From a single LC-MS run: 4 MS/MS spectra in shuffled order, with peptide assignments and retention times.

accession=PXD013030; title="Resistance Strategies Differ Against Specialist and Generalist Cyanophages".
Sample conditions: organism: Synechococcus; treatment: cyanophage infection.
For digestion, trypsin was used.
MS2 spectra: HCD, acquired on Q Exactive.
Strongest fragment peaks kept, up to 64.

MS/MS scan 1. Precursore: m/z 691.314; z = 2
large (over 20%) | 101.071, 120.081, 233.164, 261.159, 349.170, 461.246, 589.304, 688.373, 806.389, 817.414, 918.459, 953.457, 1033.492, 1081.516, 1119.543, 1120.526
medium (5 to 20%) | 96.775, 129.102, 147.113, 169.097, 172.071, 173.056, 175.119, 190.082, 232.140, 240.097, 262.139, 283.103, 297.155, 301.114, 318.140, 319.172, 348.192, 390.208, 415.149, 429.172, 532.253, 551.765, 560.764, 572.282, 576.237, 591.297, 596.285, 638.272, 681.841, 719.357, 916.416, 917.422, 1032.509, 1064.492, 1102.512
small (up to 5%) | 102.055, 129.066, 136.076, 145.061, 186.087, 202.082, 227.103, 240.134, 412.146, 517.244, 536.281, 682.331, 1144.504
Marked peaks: 147.113 (y1+ +K); 262.139 (y2+ +D); 349.170 (y3+ +S); 591.297 (y5+ +EL); 719.357 (y6+ +Q); 806.389 (y7+ +S); 953.457 (y8+ +F); 1081.516 (y9+ +Q); 173.056 (b2+ +DG); 301.114 (b3+ +Q); 429.172 (b4+ +Q); 576.237 (b5+ +F); 129.102 (y1-H2O+); 1064.492 (y9-NH3+); 532.253 (y9-H2O++); 596.285 (y10-H2O++); 283.103 (b3-H2O+); 412.146 (b4-NH3+); 145.061 (a2+); 101.071 (imm(Q)); 102.055 (imm(E)); 120.081 (imm(F))
First choice: DGQQFSQELSDK
Conf.: firm, 99%
Alternatives: none
Further peaks fit a co-eluting peptide: FLSNTEVQAASGR/2 at m/z 690.35, with 175.119 (y1+); 232.140 (y2+); 261.159 (b2+); 319.172 (y3+); 348.192 (b3+); 390.208 (y4+); 461.246 (y5+); 589.304 (y6+); 688.373 (y7+); 817.414 (y8+); 918.459 (y9+); 1032.509 (y10+); 1119.543 (y11+)
tR = 104.2 min

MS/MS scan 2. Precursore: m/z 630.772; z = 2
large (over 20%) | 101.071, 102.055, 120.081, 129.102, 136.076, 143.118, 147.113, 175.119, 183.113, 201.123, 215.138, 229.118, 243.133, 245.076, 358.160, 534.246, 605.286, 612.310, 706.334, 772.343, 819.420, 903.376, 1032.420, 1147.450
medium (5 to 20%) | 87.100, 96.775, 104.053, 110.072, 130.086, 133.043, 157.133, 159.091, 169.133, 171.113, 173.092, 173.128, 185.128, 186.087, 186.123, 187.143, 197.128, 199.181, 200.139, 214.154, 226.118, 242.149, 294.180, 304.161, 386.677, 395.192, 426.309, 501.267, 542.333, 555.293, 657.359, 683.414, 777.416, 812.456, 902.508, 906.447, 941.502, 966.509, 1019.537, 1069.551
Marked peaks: 147.113 (y1+ +K); 294.180 (y2+ +F); 555.293 (y5+ +GGF); 612.310 (y6+ +G); 772.343 (y7+ +C[+57.0215]); 386.677 (y7++); 903.376 (y8+ +M); 1032.420 (y9+ +E); 1147.450 (y10+ +D); 229.118 (b2+ +LD); 358.160 (b3+ +E); 129.102 (y1-H2O+); 130.086 (y1-NH3+); 201.123 (a2+); 102.055 (imm(E)); 104.053 (imm(M)); 120.081 (imm(F)); 133.043 (imm(C(cam)))
First choice: LDEMC[+57.0215]GGGFFK
Conf.: firm, 99%
Alternatives: none
Further peaks fit a co-eluting peptide: KALLGEAEEQITATEER/3 at m/z 629.99, with 175.119 (y1+); 200.139 (b2+); 304.161 (y2+); 426.309 (b4+); 605.286 (y5+); 706.334 (y6+); 819.420 (y7+); 1069.551 (b10+)
tR = 146.1 min

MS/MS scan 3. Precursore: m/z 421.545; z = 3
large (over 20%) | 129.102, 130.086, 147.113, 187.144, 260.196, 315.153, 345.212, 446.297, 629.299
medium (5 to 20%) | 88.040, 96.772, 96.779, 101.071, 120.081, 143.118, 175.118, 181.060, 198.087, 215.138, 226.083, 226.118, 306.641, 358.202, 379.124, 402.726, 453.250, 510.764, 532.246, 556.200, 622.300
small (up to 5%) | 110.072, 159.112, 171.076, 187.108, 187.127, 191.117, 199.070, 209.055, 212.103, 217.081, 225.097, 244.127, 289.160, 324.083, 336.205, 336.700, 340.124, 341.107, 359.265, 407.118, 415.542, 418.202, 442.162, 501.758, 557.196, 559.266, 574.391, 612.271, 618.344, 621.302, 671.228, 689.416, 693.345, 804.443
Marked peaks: 147.113 (y1+ +K); 260.196 (y2+ +I); 359.265 (y3+ +V); 446.297 (y4+ +S); 574.391 (y5+ +K); 689.416 (y6+ +D); 345.212 (y6++); 804.443 (y7+ +D); 402.726 (y7++); 453.250 (y8++ +T); 510.764 (y9++ +D); 129.102 (y1-H2O+); 130.086 (y1-NH3+); 215.138 (y4-NH3++); 336.205 (y6-H2O++); 336.700 (y6-NH3++); 501.758 (y9-H2O++); 559.266 (y10-NH3++); 225.097 (b2-H2O+); 226.083 (b2-NH3+); 340.124 (b3-H2O+); 341.107 (b3-NH3+); 556.200 (b5-H2O+); 671.228 (b6-H2O+); 101.071 (a1+); 415.542 (precursor-H2O+++); 88.040 (imm(D))
First choice: QNDTDDKSVIK
Conf.: firm, 99%
Alternatives: none
tR = 48.4 min

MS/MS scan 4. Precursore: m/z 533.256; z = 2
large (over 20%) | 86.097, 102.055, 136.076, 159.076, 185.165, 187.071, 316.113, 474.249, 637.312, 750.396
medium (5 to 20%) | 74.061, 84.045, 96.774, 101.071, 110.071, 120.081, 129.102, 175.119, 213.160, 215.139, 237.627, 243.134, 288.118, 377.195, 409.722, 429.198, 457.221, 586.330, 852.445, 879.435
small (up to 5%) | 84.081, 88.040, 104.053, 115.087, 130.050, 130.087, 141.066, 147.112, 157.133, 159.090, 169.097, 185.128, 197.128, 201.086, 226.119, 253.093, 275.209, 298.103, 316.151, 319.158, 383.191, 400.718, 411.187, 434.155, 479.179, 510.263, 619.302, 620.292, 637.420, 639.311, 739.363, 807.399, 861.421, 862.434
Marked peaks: 175.119 (y1+ +R); 377.195 (y3+ +AM); 474.249 (y4+ +P); 237.627 (y4++); 637.312 (y5+ +Y); 319.158 (y5++); 750.396 (y6+ +L); 879.435 (y7+ +E); 187.071 (b2+ +DA); 316.113 (b3+ +E); 429.198 (b4+ +L); 457.221 (y4-NH3+); 620.292 (y5-NH3+); 861.421 (y7-H2O+); 298.103 (b3-H2O+); 411.187 (b4-H2O+); 88.040 (a1+); 159.076 (a2+); 288.118 (a3+); 169.097 (internal PA); 201.086 (internal AE); 215.139 (internal EL-CO); 243.134 (internal EL); 84.045 (imm(E-H2O)); 86.097 (imm(L/I)); 102.055 (imm(E)); 104.053 (imm(M)); 136.076 (imm(Y))
First choice: DAELYPAMR
Conf.: firm, 99%
Alternatives: none
tR = 114.8 min